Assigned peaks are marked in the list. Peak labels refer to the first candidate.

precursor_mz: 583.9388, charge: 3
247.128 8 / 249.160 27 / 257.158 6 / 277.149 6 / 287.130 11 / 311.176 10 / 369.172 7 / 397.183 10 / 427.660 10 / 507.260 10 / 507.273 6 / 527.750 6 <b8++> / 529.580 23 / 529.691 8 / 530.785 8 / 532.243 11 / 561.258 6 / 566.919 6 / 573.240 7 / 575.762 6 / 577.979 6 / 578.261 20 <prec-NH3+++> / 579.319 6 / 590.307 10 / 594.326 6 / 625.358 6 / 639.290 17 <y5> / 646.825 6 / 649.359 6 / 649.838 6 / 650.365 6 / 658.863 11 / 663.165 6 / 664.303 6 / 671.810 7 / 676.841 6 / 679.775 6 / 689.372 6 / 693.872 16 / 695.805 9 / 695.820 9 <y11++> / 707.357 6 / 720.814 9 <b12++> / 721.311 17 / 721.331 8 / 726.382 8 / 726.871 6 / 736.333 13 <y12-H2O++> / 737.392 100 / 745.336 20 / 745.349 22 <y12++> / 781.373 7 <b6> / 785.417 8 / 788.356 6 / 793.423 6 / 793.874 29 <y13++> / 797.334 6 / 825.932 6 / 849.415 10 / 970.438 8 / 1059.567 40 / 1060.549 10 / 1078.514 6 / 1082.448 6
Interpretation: YPVHFHLC[Carbamidomethyl]GDVDYK
Confidence: 0.99
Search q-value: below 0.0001; Taxon: Homo sapiens; Observed mass: 1748.795 Da; Residues the ladder does not order: H4-H6, L7-C8, D10-D12, Y13-K14

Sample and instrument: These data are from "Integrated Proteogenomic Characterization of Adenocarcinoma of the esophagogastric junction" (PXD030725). The sample was taken from Homo sapiens. The peptides come from proteins digested with trypsin. Instrument of acquisition: autoflex.